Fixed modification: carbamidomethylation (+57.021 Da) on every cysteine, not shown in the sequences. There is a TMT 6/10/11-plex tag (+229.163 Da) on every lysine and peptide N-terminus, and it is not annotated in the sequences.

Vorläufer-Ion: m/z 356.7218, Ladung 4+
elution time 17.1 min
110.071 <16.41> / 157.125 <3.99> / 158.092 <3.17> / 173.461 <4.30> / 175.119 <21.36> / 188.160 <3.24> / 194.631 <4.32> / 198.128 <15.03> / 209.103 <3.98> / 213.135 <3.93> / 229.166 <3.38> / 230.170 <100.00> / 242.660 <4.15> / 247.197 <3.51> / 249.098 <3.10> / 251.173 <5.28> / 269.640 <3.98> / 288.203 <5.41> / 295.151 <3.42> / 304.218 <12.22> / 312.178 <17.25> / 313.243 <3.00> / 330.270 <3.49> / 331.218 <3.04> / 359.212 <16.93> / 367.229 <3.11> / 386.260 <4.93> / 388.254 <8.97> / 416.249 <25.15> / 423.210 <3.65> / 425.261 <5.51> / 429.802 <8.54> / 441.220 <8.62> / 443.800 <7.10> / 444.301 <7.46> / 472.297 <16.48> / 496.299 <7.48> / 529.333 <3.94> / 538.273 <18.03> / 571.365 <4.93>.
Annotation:
whole tag 230.17
b1 416.25
y1 175.12
y4 538.27
y2 312.18
immonium H 110.07
a1 388.25
y3 441.22
y6-NH3^2 496.30
b3^2 M+1 444.30
b3^2 443.80
y4^2 269.64
b2 529.33
y3-H2O 423.21
y2-NH3 295.15
y1-NH3 158.09
Putative peptide: WLKPEHR
Probability: 99%
Alternatives: none
Modified residues: only the fixed ones
Chemical formula: C61[13C]8H108N16[15N]2O14
Explained intensity: 64%
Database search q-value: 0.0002
Measured neutral mass: 1422.858 Da

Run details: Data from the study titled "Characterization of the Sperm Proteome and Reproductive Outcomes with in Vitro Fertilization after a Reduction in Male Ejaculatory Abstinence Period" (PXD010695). The sample material stems from Homo sapiens. Conditions of this sample: material: sperm from semen; clinical group: normal. The sample was digested using trypsin. Peptides were fragmented with HCD and the spectra were recorded on Orbitrap Fusion.